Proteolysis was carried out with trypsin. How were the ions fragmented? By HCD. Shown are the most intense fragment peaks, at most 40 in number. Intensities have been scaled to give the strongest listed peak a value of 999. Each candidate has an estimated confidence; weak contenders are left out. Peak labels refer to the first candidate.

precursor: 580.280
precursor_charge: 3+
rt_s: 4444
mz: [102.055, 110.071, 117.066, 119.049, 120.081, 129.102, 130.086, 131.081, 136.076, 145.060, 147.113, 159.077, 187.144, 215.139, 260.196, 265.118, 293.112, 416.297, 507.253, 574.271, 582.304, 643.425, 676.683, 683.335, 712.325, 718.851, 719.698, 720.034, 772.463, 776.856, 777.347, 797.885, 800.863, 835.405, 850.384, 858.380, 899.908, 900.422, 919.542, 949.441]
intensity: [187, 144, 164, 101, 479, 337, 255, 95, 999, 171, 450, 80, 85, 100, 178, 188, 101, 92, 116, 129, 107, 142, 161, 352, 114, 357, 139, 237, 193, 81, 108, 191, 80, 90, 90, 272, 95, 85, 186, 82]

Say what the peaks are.
147.113 = y1, 260.196 = y2, 416.297 = y3, 643.425 = y5, 772.463 = y6, 919.542 = y7, 582.304 = y9^2, 683.335 = y11^2, 718.851 = y12^2, 797.885 = y14^2, 145.060 = b2, 129.102 = y1-18, 130.086 = y1-17, 117.066 = a2, 574.271 = parent-18^3, 131.081 = internal-GT-28, 159.077 = internal-GT, 102.055 = immonium E, 120.081 = immonium F

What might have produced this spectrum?
1) GSGTASDDEFENLRIK - 99%

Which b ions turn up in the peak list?
b2.

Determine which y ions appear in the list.
y1, y2, y3, y5, y6, y7, y9, y11, y12 and y14.